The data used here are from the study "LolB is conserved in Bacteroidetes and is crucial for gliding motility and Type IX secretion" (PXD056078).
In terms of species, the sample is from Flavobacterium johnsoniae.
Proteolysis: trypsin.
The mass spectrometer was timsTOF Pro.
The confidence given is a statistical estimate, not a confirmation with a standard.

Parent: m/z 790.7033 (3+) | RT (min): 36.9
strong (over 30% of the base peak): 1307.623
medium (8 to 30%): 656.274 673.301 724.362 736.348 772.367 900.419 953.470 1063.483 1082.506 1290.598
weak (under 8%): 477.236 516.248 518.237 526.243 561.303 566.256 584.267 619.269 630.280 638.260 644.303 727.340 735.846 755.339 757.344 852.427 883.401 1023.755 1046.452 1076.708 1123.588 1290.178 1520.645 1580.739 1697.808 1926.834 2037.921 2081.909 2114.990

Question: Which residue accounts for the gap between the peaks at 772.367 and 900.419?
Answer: gap=128.052; residue=glutamine (Q); residue mass=128.059

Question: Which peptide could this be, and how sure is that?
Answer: QQWTEVQYPQETQYDLTGR
Chance of being right: 99%
Other contenders: n/a

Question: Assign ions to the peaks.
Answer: 477.236 y8++, 516.248 internal-WTEV, 526.243 b4-H2O, 561.303 y5, 584.267 internal-PQETQ, 656.274 b5-NH3, 673.301 b5, 724.362 y6, 727.340 y12-NH3++, 735.846 y12++, 755.339 b6-NH3, 772.367 b6, 852.427 y7, 883.401 b7-NH3, 900.419 b7, 953.470 y8, 1046.452 b8-NH3, 1063.483 b8, 1082.506 y9, 1290.598 y11-NH3, 1307.623 y11, 1580.739 y13-H2O, 1697.808 y14, 2037.921 b16

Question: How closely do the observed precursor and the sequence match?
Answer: The error is -1.8 ppm relative to the theoretical m/z of 790.7047.